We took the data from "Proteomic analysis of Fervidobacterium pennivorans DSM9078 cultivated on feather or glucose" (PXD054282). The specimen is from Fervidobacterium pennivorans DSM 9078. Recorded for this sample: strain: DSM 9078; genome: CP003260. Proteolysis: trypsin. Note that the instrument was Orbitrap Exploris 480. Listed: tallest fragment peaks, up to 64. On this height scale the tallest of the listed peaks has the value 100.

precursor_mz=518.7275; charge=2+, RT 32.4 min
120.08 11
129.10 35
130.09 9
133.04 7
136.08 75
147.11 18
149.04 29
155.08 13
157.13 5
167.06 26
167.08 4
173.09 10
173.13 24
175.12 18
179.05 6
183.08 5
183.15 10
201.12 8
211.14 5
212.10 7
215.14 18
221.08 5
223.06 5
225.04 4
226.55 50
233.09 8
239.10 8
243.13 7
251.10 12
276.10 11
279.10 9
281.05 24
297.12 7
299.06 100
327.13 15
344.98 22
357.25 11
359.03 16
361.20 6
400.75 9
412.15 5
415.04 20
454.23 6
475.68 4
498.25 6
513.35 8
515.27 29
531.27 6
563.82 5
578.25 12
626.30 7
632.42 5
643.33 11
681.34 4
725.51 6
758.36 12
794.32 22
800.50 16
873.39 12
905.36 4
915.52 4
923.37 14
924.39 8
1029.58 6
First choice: YDDQPGWR
Assignment confidence: very high
Modifications: none
Elemental formula: C46H61N13O15
Calculated mass: 1035.4410 Da
Mass error: -0.5 ppm
Bonds covered: 6 of 7
Taxon: Fervidobacterium pennivorans
Precursor neutral mass: 1035.440 Da
Residues the ladder does not order: P5-G6
Fragment matches: {"175.12": "y(1)+", "361.20": "y(2)+", "515.27": "y(4)+", "643.33": "y(5)+", "758.36": "y(6)+", "873.39": "y(7)+", "279.10": "b(2)+", "498.25": "y(4)-NH3+", "626.30": "y(5)-NH3+", "251.10": "a(2)+", "136.08": "Imm-Y"}